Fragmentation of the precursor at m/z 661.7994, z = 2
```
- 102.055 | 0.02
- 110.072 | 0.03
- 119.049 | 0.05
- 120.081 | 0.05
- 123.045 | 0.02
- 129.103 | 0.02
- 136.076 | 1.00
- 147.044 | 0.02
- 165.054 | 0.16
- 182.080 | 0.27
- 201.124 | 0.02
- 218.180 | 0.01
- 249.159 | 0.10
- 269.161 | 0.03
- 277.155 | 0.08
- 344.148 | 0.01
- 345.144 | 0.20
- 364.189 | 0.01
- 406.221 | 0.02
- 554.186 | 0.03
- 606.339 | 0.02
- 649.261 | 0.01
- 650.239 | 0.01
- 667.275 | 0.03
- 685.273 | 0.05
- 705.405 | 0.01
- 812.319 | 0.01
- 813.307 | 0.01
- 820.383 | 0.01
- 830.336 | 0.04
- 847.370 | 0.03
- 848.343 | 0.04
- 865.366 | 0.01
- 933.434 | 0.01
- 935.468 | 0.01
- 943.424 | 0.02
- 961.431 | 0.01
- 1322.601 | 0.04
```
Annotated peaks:
- y1, 182.080
- y2, 345.144
- y7, 935.468
- b8, 865.366
- b7-NH3, 685.273
- b8-H2O, 847.370
- b8-NH3, 848.343
- b9-NH3, 961.431
- internal SL, 201.124
- internal LY-CO, 249.159
- internal LY, 277.155
- internal SLY, 364.189
- immonium E, 102.055
- immonium Y, 136.076
Call: GSENNSLYLYY (probable)
Calculated mass: 1321.5826 Da
Precursor mass error: +1.2 ppm
Share of listed intensity explained: 73%

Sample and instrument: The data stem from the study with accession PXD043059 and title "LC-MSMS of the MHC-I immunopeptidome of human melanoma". Sample source (organism): Homo sapiens. Sample details: extract: MHC class I immunoprecipitated peptides. Note that the peptides were measured with no protease digestion. Spectra from orbitrap.